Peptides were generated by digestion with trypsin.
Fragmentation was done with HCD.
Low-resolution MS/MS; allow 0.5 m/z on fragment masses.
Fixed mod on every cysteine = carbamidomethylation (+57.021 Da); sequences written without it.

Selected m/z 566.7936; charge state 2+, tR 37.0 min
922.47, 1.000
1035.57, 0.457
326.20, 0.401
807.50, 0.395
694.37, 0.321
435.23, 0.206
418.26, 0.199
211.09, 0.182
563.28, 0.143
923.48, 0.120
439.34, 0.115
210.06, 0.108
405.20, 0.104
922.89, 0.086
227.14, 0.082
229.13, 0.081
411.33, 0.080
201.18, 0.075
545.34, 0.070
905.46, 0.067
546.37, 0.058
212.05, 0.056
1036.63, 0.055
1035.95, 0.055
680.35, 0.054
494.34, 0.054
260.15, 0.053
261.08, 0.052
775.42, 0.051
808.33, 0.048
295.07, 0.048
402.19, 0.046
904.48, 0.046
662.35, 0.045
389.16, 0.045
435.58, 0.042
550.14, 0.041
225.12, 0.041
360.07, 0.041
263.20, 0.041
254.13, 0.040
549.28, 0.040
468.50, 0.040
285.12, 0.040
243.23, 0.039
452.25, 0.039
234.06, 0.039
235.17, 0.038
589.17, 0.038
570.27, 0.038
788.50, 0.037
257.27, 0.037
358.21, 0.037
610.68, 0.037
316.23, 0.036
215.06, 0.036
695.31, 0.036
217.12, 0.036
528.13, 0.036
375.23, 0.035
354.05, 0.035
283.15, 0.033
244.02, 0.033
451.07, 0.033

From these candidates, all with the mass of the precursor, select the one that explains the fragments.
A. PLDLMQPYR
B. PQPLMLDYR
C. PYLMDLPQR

A
Compare the matched b and y ions: 10 for A, 3 for B and 3 for C.

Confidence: confident
Peak assignments: 435.23 y3 | 563.28 y4 | 694.37 y5 | 807.50 y6 | 922.47 y7 | 1035.57 y8 | 211.09 b2 | 326.20 b3 | 439.34 b4 | 570.27 b5 | 418.26 y3-NH3 | 545.34 y4-H2O | 904.48 y7-H2O | 905.46 y7-NH3 | 680.35 b6-H2O | 411.33 a4 | 695.31 y5 isotope | 808.33 y6 isotope